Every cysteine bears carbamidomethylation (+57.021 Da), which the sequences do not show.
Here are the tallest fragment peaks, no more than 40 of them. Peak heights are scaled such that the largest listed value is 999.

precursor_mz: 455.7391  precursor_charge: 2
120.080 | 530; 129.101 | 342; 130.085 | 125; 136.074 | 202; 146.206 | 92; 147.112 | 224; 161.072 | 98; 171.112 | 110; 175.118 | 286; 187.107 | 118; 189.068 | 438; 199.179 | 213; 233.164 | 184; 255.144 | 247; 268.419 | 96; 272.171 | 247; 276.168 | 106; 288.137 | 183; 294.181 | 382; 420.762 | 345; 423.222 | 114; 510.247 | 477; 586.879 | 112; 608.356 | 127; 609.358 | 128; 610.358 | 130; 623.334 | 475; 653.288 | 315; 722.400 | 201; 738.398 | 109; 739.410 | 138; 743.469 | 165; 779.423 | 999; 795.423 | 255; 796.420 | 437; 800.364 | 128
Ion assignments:
* 120.080 = imm. F
* 129.101 = y1-H2O
* 130.085 = y1-NH3
* 147.112 = y1
* 161.072 = a2
* 189.068 = b2
* 276.168 = y2-H2O
* 288.137 = b3
* 294.181 = y2
* 423.222 = y3
* 510.247 = y4
* 623.334 = y5
* 722.400 = y6
* 779.423 = y7
Possible peptides:
- MGVISEFK | likely
- MGVLSEFK | long shot
The I/L forms fit the peaks equally well.

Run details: Cleavage enzyme: trypsin. The peptide ions were fragmented by HCD; the mass spectrometer was Orbitrap Exploris 480.